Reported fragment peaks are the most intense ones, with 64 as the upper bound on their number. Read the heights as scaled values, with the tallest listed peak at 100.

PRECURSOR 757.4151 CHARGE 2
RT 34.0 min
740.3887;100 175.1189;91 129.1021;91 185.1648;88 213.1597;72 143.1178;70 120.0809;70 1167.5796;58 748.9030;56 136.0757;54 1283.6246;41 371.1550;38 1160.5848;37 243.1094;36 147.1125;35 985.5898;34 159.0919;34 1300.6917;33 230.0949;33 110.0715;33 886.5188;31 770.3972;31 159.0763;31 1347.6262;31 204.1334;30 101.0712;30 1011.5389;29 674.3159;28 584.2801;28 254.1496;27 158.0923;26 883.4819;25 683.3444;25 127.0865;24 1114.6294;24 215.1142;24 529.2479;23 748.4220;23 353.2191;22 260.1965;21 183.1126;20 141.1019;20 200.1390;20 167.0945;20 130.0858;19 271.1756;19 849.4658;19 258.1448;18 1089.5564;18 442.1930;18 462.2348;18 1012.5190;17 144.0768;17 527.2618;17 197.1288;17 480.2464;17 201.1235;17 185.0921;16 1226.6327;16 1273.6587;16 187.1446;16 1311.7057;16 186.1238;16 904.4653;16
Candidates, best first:
1) (cam)-RWEVAALQSQLR 80%
Observed mass: 1512.816 Da
Assigned peaks:
Q immonium: 101.0712
y1-NH3: 158.0923
W immonium: 159.0919
y1: 175.1189
y2-NH3: 271.1756
b3: 529.2479
precursor-H2O^2: 748.4220
precursor-NH3^2: 748.9030
b6: 770.3972
b7: 883.4819
y8: 886.5188
y9: 985.5898
b8: 1011.5389
y10: 1114.6294
b10: 1226.6327
y11: 1300.6917

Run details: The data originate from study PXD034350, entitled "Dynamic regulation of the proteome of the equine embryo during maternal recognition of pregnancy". Source organism: Equus caballus. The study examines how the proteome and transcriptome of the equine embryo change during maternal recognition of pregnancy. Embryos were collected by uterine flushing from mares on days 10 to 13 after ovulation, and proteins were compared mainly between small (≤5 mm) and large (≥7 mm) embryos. Embryo samples concentrated on 10K Amicon filters, short SDS-PAGE, in-gel reduction, alkylation, LysC and trypsin digestion; nano-LC on a 50 cm C18 EasySpray column coupled to a Q Exactive HF-X, data-dependent acquisition, MaxQuant analysis. Experimental condition: material: embryo (conceptus). For digestion, trypsin was used. Note that fragmentation was by HCD.